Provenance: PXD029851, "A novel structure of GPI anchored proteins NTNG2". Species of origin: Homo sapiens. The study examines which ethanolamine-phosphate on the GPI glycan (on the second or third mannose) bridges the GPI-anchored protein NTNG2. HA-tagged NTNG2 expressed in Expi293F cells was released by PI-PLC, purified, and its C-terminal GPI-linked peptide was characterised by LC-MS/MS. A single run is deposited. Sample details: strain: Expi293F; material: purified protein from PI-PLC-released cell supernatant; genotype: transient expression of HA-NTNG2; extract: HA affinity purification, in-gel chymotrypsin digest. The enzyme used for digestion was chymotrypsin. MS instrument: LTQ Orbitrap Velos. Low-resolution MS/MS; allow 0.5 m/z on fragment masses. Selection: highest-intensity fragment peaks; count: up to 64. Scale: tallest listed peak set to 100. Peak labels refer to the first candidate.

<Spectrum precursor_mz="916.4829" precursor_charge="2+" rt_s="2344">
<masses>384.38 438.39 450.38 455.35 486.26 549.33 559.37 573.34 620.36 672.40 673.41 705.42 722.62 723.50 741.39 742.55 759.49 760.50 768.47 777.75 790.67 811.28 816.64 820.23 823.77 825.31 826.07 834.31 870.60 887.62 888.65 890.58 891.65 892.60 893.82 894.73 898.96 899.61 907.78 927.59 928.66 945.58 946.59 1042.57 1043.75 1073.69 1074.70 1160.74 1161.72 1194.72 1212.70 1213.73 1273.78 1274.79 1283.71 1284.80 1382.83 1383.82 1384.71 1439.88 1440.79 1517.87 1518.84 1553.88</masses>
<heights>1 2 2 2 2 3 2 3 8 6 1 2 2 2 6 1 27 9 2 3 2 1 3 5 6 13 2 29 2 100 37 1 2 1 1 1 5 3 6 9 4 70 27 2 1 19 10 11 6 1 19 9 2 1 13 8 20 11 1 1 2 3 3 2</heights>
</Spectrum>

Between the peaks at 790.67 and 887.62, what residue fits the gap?
The peaks are 96.95 apart, matching proline (P) with residue mass 97.05.

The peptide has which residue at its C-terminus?
It is phenylalanine (F).

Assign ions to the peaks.
y5+ (549.33), y6+ (620.36), y8+ (790.67), y9+ (887.62), y10+ (1073.69), y11+ (1160.74), y12+ (1273.78), y14+ (1517.87), y15++ (823.77), b5+ (559.37), b6+ (672.40), b7+ (759.49), b8+ (945.58), b9+ (1042.57), b11+ (1212.70), b12+ (1283.71), b13+ (1382.83), b14+ (1439.88), b15+ (1553.88), b16++ (834.31), b7-H2O+ (741.39), b8-H2O+ (927.59), b11-H2O+ (1194.72), precursor-H2O++ (907.78), b6+ isotope (673.41), b7+ isotope (760.50), y9+ isotope (888.65), b8+ isotope (946.59), b9+ isotope (1043.75), y10+ isotope (1074.70), y11+ isotope (1161.72), b11+ isotope (1213.73), y12+ isotope (1274.79), b12+ isotope (1284.80), b13+ isotope (1383.82), y14+ isotope (1518.84)

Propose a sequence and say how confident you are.
SVKEDLSWPGLAVGNLF
Probability: 99%

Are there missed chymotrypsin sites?
Missed cleavage count: 3; located after L6, L11 and L16.

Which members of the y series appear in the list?
y5, y6, y8, y9, y10, y11, y12, y14 and y15.